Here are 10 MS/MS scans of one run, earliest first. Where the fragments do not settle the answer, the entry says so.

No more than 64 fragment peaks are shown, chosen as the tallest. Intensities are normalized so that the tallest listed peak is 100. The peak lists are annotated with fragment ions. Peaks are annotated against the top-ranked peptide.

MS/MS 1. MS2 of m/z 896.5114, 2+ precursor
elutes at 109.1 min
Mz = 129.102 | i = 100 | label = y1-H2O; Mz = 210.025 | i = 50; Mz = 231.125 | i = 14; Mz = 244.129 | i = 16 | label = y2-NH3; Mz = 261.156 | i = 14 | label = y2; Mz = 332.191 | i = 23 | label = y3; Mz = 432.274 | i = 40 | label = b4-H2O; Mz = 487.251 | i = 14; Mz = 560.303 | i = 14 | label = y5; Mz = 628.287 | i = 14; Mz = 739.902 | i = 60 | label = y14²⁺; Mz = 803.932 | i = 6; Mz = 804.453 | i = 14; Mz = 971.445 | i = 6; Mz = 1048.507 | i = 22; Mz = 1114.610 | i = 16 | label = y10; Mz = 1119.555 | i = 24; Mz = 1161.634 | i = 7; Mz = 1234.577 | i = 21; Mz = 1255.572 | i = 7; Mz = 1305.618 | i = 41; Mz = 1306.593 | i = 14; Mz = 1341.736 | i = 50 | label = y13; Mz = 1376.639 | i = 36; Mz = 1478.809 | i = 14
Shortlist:
  AIKHGAVLENVVLDANK as its M+1 isotope (confidence 90%)
Backbone bonds with an ion: 6 of 16; Organism: Pseudomonas putida; Observed mass: 1791.008 Da (M+1 peak)

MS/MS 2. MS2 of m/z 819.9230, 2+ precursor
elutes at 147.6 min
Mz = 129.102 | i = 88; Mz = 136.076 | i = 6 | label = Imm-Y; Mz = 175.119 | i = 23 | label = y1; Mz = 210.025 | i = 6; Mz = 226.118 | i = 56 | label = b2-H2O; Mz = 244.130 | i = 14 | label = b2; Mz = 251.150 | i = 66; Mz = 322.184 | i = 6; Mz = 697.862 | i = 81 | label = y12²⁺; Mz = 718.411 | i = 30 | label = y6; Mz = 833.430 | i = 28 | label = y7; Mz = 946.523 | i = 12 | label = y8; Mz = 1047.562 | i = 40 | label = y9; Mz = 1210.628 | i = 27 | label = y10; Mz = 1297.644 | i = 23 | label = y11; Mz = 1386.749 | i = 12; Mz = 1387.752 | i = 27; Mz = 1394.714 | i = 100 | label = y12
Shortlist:
  DKPSYTIDTLESIR as its M+1 isotope (confidence 50%)
  DKPSYTLDTLESIR as its M+1 isotope (confidence 50%)
Observed mass: 1637.831 Da (M+1 peak)

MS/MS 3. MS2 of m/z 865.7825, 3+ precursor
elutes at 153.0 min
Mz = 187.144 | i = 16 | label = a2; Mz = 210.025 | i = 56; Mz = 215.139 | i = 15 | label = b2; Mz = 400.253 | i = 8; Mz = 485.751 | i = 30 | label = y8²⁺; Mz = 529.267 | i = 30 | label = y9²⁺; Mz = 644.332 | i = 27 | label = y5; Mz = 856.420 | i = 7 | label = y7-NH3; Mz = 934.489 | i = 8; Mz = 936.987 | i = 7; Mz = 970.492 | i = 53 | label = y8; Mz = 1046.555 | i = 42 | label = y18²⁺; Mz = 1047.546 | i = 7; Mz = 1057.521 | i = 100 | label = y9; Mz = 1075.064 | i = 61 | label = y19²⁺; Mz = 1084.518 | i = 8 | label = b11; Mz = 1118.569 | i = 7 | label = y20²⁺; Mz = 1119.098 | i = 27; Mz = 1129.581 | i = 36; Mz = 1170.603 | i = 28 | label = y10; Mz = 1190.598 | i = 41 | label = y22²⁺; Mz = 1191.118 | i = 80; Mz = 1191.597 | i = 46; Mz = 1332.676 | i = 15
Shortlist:
  LTGSSGPQNLELNLISPTQPEKDR as its M+1 isotope (confidence 90%)
Backbone bonds with an ion: 9 of 23; Organism: Pseudomonas putida; Observed mass: 2594.326 Da (M+1 peak)

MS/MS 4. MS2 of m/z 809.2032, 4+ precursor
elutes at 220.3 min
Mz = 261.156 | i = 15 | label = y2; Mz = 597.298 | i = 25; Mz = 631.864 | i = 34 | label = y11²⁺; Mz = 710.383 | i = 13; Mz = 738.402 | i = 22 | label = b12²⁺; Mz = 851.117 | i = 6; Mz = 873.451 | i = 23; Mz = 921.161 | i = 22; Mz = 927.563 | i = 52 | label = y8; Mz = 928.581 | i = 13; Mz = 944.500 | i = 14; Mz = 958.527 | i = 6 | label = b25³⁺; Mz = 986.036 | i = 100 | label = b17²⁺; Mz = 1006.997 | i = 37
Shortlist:
  RYFRDEIAPIITPIGLDPTHPFPLLVNK as its M+1 isotope (confidence 60%)
Observed mass: 3232.784 Da (M+1 peak)

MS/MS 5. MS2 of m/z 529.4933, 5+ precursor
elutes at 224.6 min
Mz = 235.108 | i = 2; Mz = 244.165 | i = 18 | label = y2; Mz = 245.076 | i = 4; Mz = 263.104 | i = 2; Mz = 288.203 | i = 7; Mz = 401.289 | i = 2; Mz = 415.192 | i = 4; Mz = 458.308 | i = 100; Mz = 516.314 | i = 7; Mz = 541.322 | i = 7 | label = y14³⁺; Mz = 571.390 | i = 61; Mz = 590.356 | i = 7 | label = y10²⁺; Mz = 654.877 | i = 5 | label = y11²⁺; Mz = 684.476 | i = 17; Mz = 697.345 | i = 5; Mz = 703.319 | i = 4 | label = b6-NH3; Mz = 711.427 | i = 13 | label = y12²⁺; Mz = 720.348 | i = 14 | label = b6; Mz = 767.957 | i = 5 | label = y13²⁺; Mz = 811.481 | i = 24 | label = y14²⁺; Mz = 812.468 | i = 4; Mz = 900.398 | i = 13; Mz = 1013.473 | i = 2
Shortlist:
  KAMFQNMAVSLIEHELIKTTLPK as its M+1 isotope (confidence 90%)
Backbone bonds with an ion: 7 of 22; Organism: Pseudomonas putida; Observed mass: 2642.430 Da (M+1 peak)

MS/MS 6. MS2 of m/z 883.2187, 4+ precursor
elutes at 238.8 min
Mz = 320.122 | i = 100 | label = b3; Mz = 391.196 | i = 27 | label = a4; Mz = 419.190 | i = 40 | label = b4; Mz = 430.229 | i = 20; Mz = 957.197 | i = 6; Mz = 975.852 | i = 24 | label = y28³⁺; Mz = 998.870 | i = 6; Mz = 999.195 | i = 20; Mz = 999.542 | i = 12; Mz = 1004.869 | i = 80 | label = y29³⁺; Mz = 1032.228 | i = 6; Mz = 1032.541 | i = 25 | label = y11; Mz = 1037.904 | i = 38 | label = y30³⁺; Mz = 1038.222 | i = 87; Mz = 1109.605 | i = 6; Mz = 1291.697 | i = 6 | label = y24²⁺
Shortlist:
  GFDVVSGGTQN[+0.9840]HLFLLSLIKQEISGKDADAALGK (confidence 20%)
  GFDVVSGGTQNHLFLLSLIKQ[+0.9840]EISGKDADAALGK (confidence 15%)
  GFDVVSGGTQNHLFLLSLIKQEISGKDADAALGK as its M+1 isotope (confidence 10%)
  GFDVVSGGTQ[+0.9840]NHLFLLSLIKQEISGKDADAALGK (confidence 5%)
Observed mass: 3528.846 Da

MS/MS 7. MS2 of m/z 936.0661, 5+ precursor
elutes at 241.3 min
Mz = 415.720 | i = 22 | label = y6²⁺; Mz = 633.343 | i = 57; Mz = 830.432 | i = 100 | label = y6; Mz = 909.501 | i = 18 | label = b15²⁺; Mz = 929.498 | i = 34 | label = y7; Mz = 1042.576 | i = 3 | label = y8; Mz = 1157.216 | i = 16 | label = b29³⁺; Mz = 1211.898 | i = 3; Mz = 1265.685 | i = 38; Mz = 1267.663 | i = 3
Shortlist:
  IIKNNQIVDETWHLLPKETSFDELTNC[+57.0215]DDYIVPLQMWR as its M+2 isotope (confidence 50%)
Observed mass: 4675.294 Da (M+2 peak)

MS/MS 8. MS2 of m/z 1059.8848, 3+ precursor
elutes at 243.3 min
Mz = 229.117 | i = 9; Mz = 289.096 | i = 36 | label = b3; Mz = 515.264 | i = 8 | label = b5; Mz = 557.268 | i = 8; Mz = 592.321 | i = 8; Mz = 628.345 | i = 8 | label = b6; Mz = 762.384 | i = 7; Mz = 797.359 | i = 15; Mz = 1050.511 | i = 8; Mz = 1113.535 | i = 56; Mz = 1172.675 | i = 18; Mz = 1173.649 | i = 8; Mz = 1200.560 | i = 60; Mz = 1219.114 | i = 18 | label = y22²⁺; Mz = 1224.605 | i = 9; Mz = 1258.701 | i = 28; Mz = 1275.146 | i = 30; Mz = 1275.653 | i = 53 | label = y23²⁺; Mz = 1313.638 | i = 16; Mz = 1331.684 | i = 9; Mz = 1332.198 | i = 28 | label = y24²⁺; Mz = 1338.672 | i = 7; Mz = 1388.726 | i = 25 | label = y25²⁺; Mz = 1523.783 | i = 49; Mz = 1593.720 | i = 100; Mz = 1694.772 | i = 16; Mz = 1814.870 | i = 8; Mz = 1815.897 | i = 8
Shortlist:
  GC[+57.0215]ALLLLDLDHFQSIN[+0.9840]DGLGHTIGDQLLK (confidence 30%)
  GC[+57.0215]ALLLLDLDHFQSINDGLGHTIGDQLLK as its M+1 isotope (confidence 15%)
  GC[+57.0215]ALLLLDLDHFQ[+0.9840]SINDGLGHTIGDQLLK (confidence 10%)
  GC[+57.0215]ALLLLDLDHFQSINDGLGHTIGDQ[+0.9840]LLK (confidence 10%)
Observed mass: 3176.633 Da

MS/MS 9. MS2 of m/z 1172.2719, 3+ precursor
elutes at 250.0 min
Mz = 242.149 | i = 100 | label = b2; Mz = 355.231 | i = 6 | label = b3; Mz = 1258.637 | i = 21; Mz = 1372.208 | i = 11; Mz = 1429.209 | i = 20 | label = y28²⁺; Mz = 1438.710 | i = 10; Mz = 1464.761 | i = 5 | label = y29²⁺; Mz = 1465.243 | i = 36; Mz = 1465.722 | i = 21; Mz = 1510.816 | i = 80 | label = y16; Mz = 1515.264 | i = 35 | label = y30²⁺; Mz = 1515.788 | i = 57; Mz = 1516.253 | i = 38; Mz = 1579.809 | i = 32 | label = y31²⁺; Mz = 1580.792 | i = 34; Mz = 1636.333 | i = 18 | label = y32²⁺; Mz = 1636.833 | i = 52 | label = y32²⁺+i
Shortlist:
  LQIETADNLDELYDALGKPSGPVLAAAGLVSSER as its M+2 isotope (confidence 45%)
  LQIETADN[+0.9840]LDELYDALGKPSGPVLAAAGLVSSER as its M+1 isotope (confidence 10%)
Observed mass: 3513.794 Da (M+2 peak)

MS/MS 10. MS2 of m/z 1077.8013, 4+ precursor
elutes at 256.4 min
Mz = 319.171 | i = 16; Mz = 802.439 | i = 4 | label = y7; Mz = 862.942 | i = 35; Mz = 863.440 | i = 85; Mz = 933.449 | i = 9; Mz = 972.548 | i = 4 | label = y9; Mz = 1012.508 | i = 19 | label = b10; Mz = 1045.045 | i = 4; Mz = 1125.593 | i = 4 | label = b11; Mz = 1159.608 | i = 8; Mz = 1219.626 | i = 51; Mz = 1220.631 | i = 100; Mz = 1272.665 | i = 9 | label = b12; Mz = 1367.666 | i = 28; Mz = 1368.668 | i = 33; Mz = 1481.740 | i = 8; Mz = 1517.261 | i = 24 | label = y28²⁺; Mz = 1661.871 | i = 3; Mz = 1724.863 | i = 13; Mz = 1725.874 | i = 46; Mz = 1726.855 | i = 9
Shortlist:
  EAGIKMPEVGIFPAYEANAFATGWNRNDALVAVSQGLLER as its M+3 isotope (confidence 55%)
Observed mass: 4307.176 Da (M+3 peak)

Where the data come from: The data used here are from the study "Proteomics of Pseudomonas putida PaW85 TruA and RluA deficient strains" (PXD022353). The sample is from Pseudomonas putida KT2440. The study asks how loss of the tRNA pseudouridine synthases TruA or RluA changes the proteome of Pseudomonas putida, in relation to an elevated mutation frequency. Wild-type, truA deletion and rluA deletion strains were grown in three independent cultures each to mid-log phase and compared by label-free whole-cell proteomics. Digestion was done with trypsin. Acquisition instrument: LTQ Orbitrap XL.